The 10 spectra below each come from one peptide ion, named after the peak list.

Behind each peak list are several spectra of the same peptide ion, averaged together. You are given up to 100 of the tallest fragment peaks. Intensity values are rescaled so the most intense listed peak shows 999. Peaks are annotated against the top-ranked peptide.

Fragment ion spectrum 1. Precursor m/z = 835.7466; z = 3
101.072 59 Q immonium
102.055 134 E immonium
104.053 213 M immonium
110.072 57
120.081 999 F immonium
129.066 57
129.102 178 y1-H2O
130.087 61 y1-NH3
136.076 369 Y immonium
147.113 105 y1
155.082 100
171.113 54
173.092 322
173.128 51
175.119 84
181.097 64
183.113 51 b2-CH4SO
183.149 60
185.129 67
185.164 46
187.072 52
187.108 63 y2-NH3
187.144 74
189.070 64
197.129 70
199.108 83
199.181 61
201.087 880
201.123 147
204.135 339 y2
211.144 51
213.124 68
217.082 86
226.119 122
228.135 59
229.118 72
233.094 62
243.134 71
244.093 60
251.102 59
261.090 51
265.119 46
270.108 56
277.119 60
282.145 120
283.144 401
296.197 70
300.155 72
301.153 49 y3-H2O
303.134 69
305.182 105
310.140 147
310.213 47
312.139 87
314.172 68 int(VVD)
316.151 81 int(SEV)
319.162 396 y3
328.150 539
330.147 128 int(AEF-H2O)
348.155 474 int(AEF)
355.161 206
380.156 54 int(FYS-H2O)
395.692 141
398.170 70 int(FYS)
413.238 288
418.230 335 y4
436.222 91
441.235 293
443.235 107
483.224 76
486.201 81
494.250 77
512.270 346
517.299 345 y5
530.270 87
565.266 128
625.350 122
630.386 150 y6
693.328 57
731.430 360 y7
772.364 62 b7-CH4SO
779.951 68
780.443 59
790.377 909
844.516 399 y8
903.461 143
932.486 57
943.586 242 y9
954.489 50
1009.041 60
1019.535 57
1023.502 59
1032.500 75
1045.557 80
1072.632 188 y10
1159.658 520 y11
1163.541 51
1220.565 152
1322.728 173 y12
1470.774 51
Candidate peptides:
- VM[Oxidation]N[Deamidated]M[Oxidation]QAKAEFYSEVLTIVVDGK (high, 98%)

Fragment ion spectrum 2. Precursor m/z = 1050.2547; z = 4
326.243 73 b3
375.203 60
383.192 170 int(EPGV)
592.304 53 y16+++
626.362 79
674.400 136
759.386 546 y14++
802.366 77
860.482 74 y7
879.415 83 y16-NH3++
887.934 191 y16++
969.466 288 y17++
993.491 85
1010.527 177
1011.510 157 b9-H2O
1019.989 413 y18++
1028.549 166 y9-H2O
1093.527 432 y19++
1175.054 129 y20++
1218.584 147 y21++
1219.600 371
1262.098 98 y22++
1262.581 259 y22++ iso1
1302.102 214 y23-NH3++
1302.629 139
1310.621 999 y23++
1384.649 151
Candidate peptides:
- VLILDQN[Deamidated]MTPSAFFPSSYFTYQEPGVMSADRLEGVMR (fairly high, 90%)

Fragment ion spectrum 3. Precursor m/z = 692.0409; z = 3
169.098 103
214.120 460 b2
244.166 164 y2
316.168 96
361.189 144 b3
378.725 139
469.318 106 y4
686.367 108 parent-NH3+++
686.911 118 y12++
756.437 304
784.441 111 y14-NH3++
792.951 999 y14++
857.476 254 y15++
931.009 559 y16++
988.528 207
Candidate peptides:
- VNFEPDSAFRGEKKPKPK (fairly high, 90%)

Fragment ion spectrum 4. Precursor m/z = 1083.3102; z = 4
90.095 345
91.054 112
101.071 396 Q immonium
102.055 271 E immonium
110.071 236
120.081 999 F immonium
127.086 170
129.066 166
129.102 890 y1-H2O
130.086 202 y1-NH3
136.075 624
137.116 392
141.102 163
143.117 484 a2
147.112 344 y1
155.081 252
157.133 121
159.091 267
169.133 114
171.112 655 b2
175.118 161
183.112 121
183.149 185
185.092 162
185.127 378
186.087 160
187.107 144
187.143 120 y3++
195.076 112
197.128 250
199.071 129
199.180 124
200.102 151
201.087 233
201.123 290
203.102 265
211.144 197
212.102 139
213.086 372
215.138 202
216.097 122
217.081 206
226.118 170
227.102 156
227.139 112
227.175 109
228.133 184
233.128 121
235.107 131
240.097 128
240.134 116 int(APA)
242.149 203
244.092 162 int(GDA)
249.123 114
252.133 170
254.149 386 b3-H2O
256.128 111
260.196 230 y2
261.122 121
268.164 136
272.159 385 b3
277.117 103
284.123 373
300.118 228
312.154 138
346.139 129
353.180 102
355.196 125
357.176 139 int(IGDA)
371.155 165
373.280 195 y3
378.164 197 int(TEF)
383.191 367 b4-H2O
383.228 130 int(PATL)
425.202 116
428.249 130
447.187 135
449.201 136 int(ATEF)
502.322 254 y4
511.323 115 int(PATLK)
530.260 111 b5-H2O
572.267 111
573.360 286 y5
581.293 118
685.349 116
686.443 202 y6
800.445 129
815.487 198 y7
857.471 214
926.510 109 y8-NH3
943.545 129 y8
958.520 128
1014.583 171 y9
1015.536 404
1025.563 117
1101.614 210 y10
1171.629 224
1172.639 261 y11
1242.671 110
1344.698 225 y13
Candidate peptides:
- VATEFSETAPATLKSVNDVKADEQILDIGDASAQELAEILK (fairly high, 90%)

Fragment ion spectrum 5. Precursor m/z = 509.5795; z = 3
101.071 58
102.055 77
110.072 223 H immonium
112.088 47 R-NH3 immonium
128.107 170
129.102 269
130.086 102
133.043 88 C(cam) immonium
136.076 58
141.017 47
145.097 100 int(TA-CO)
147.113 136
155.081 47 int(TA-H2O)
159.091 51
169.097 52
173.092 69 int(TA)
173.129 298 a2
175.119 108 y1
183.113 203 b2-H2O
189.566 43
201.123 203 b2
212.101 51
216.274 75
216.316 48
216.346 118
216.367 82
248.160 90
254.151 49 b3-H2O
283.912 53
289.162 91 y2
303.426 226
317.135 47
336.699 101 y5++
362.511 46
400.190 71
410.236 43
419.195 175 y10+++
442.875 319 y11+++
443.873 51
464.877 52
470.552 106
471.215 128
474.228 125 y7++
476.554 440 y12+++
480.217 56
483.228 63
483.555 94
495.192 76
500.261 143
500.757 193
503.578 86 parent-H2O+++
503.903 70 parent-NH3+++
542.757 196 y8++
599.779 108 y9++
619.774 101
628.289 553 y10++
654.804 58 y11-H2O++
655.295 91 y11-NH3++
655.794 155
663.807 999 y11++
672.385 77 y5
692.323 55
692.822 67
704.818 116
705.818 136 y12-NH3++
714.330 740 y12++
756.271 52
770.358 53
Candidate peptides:
- VTAGNHC[Carbamidomethyl]DNLRNR (high, 99%)

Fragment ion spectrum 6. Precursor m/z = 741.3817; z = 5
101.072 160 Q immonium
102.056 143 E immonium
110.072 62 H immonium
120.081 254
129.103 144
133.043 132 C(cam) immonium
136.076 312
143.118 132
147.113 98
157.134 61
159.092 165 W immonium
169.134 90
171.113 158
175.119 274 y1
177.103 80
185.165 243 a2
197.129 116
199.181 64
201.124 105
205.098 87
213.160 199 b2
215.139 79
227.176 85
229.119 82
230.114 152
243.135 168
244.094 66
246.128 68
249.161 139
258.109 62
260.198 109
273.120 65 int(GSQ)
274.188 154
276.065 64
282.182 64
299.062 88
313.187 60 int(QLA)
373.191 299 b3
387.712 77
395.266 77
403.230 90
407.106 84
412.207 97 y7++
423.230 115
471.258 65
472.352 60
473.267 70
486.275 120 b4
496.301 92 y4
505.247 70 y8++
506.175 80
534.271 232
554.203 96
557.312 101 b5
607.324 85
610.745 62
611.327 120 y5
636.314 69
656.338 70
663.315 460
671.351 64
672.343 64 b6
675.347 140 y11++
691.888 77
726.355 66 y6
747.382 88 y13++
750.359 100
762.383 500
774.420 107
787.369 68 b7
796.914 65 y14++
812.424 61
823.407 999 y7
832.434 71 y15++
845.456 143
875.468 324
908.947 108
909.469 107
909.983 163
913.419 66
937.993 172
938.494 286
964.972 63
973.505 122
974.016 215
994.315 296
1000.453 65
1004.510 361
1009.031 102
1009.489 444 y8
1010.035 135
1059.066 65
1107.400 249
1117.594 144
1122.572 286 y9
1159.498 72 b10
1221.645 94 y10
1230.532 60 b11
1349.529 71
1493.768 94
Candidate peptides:
- VLC[Carbamidomethyl]IADDEQDALTQLAAVLAVGSQVLWPDDALHR (high, 99%)

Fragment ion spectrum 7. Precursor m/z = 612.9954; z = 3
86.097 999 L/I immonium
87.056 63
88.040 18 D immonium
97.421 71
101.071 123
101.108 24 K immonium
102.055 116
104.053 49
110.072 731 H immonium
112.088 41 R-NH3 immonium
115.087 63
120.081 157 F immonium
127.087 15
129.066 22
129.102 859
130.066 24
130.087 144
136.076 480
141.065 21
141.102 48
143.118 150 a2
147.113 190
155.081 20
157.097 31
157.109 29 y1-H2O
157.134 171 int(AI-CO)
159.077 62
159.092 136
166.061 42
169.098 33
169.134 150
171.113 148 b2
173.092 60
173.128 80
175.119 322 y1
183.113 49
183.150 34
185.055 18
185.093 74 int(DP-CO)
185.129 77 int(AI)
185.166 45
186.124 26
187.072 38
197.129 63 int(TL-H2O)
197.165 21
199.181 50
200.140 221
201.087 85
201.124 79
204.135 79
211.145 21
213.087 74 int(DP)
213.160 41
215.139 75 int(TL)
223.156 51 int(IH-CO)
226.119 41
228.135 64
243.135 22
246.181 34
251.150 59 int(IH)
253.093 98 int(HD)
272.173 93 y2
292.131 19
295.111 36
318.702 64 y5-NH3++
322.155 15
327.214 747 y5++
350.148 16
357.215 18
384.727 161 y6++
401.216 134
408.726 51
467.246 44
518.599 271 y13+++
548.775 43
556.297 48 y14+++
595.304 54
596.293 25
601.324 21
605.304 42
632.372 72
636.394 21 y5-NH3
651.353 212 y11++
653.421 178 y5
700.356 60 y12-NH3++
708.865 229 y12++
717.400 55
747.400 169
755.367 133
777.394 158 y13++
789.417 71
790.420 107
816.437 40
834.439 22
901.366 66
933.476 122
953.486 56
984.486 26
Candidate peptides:
- VAIHDGFTLDDPKRPR (high, 99%)

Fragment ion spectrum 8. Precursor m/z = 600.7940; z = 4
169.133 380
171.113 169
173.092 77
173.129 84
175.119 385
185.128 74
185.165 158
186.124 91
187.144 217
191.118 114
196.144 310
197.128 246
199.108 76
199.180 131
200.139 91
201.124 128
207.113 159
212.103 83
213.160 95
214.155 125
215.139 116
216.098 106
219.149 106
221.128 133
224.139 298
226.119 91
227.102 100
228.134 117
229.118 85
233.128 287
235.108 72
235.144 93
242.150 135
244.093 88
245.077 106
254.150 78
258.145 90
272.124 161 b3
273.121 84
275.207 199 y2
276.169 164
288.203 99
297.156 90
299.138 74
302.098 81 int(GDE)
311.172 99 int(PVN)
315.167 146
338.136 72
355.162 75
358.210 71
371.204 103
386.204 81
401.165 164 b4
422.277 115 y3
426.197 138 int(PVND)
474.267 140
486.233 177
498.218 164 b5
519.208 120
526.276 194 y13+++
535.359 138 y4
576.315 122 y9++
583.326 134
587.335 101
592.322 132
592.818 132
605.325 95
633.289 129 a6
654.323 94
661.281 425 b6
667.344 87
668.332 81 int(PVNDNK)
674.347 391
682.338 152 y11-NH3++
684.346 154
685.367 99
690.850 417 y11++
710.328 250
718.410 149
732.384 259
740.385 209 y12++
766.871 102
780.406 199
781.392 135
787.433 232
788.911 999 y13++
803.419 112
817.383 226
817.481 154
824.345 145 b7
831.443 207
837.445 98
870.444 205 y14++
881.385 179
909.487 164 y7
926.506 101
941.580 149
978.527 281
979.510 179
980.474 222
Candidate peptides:
- VGDEPYYPVNDNKNMELFKK (high, 99%)

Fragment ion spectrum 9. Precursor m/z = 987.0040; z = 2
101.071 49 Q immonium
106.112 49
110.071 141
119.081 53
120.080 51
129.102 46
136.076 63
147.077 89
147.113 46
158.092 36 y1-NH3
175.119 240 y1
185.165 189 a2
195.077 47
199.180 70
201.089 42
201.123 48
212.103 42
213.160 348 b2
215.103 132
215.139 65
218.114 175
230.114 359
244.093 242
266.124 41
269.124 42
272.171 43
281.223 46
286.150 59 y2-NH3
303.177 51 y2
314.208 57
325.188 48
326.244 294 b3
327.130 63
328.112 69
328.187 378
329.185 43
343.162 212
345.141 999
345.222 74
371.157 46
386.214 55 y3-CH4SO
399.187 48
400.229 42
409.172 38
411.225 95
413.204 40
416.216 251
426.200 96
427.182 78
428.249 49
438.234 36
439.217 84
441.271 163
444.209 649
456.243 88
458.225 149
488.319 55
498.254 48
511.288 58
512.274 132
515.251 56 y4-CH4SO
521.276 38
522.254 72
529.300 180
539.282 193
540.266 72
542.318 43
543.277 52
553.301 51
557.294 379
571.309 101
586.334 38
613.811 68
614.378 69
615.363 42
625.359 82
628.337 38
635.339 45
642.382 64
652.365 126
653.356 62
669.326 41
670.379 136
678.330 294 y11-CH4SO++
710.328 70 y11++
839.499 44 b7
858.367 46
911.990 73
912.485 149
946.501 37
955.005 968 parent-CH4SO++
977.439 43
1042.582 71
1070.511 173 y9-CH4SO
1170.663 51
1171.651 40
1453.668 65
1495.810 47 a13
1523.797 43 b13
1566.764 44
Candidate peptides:
- VLLIDERPEEVTEM[Oxidation]QR (fairly high, 90%)

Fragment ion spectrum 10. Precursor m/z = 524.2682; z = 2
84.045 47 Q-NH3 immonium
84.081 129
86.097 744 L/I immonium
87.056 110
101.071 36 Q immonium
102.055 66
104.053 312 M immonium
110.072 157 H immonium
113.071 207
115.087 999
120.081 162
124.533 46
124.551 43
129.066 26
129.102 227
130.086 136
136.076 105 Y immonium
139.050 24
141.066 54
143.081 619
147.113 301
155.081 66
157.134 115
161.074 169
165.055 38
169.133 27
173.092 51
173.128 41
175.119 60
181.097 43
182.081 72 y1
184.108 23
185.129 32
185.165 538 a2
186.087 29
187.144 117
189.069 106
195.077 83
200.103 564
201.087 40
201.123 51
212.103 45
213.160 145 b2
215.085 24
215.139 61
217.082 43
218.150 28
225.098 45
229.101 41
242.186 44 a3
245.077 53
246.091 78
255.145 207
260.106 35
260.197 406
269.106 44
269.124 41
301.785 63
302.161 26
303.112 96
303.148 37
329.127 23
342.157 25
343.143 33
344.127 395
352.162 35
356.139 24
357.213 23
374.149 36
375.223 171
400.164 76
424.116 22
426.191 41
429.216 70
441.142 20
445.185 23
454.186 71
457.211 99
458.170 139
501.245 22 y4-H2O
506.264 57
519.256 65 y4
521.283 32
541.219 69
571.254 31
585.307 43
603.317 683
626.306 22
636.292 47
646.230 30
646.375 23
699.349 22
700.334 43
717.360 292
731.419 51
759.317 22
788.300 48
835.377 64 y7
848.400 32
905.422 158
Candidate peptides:
- VLGQMHSLY (fairly high, 90%)

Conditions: The sample is from Escherichia coli. Peptides were fragmented with HCD.